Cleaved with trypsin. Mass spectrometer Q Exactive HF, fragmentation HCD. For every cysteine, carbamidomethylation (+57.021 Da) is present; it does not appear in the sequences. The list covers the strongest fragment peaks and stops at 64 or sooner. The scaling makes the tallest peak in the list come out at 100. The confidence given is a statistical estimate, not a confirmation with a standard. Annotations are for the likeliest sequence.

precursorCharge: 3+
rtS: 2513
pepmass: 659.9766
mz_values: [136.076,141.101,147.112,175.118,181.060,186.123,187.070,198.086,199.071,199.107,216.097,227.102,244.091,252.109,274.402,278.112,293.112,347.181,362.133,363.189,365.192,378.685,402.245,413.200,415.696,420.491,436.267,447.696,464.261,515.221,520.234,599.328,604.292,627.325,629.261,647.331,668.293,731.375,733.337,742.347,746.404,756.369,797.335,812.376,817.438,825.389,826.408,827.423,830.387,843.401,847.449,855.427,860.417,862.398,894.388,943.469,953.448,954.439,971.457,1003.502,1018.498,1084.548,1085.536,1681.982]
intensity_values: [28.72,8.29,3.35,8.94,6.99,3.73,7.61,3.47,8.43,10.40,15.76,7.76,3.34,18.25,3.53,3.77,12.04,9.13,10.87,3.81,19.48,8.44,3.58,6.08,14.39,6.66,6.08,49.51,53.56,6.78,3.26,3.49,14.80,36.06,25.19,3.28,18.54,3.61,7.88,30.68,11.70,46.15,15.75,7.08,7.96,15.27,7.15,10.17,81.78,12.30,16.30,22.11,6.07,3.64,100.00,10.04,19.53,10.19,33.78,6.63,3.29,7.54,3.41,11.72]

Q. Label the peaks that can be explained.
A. 147.112 = y1; 363.189 = y3; 668.293 = y6; 797.335 = y7; 894.388 = y8; 447.696 = y8^2; 252.109 = b2; 365.192 = b3; 464.261 = b4; 627.325 = b5; 756.369 = b6; 378.685 = b6^2; 843.401 = b7; 971.457 = b8; 1084.548 = b9; 604.292 = y6-64; 733.337 = y7-64; 830.387 = y8-64; 415.696 = y8-64^2; 347.181 = b3-18; 825.389 = b7-18; 413.200 = b7-18^2; 953.448 = b8-18; 954.439 = b8-17; 436.267 = a4; 599.328 = a5; 943.469 = a8; 187.070 = internal EG; 198.086 = internal SQ-18; 199.107 = internal PE-28; 216.097 = internal SQ; 227.102 = internal PE; 293.112 = internal YE; 136.076 = immonium Y

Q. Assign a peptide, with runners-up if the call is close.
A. HNIVYESQLPEGM[Oxidation]TSEK
How sure: 0.99

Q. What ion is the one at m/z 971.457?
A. What appears at m/z 971.457 is b8, namely the first 8 residues (HNIVYESQ), charge 1+.

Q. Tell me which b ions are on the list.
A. b2, b3, b4, b5, b6, b7, b8 and b9.

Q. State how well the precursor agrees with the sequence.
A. Calculated m/z: 659.9789; error: -3.5 ppm.

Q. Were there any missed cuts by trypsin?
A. The peptide contains none.